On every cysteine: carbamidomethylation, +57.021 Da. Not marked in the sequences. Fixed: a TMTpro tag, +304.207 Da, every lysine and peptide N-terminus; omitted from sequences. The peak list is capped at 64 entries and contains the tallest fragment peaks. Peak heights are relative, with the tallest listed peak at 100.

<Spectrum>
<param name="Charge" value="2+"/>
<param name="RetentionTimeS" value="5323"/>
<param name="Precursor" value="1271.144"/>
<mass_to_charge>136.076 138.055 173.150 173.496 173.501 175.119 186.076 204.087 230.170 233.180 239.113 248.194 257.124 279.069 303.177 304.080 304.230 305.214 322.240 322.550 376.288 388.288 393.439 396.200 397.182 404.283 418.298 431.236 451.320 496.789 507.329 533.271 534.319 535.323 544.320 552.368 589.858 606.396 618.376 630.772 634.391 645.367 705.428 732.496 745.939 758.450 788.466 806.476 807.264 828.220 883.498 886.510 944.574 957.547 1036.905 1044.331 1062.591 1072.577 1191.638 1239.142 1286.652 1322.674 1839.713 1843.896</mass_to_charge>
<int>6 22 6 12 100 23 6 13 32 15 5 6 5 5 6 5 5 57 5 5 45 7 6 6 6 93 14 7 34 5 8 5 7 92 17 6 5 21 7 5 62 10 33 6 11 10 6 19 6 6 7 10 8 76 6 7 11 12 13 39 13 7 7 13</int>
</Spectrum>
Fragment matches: [(175.119, "y1 +R"), (303.177, "y2 +Q"), (431.236, "y3 +Q"), (544.320, "y4 +L"), (645.367, "y5 +T"), (758.450, "y6 +L"), (886.510, "y7 +Q"), (957.547, "y8 +A"), (1072.577, "y9 +D"), (404.283, "b1 +V"), (535.323, "b2 +M"), (634.391, "b3 +V"), (705.428, "b4 +A"), (806.476, "b5 +T"), (1062.591, "b7 +QQ"), (1191.638, "b8 +E"), (1322.674, "b9 +M"), (1286.652, "y11-CH4SO"), (1843.896, "y16-CH4SO"), (788.466, "b5-H2O"), (376.288, "a1"), (507.329, "a2"), (606.396, "a3"), (1239.142, "precursor-CH4SO++"), (257.124, "internal QQ"), (305.214, "tag ion")]
Shortlist:
  VMVATQQEMM(ox)DAQLTLQQR (confidence 90%)
  VMVATQQEM(ox)MDAQLTLQQR (confidence 10%)
Localization is not certain.
Modified residues: oxidation on M10 | Explained intensity: 62% | Cleavages seen: 17 of 18 | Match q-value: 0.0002 | Source protein: NADH dehydrogenase [ubiquinone] 1 beta subcomplex subunit 7 (Ndufb7, D3ZLT1) | Location: 38-56 | Protein's organism: Rattus norvegicus

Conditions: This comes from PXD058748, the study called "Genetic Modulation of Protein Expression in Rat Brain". The analysed material came from Rattus norvegicus. Enzyme: trypsin. The instrument was Orbitrap Fusion, and the fragmentation method was HCD.